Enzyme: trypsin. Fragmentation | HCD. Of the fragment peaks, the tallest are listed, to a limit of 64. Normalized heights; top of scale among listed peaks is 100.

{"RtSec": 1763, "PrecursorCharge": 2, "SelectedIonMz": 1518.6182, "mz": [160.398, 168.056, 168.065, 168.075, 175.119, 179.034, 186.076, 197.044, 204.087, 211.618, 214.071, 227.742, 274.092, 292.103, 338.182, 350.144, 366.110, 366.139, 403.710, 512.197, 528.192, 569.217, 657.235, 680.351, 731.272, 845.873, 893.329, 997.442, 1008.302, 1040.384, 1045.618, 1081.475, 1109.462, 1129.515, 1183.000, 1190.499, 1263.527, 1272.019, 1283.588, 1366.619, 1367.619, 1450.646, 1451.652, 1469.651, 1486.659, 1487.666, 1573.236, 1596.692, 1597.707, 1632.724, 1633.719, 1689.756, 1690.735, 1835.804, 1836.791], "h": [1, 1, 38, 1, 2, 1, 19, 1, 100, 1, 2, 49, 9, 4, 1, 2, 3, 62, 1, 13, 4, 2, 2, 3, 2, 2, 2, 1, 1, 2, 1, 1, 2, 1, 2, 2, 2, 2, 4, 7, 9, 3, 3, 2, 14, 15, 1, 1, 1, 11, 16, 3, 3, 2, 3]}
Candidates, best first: {"NATGMEVGWYR, glycosylated (about 1753 Da of glycan, composition uncertain)": 0.90}
Labelled peaks: y1 175.119; y2 338.182; y5 680.351; b10 1109.462; y9-NH3 1081.475; b2-H2O 168.075; ox HexNAc-2H2O 168.065; ox HexNAc-H2O 186.076; ox HexNAc 204.087; ox HexHexNAc 366.139; ox HexHexNAcFuc 512.197; ox Hex2HexNAc 528.192; Y0 1283.588; Y1 1486.659; Y1+Fuc 1632.724; Y2+Fuc 1835.804; Y1 isotope 1487.666; Y1+Fuc isotope 1633.719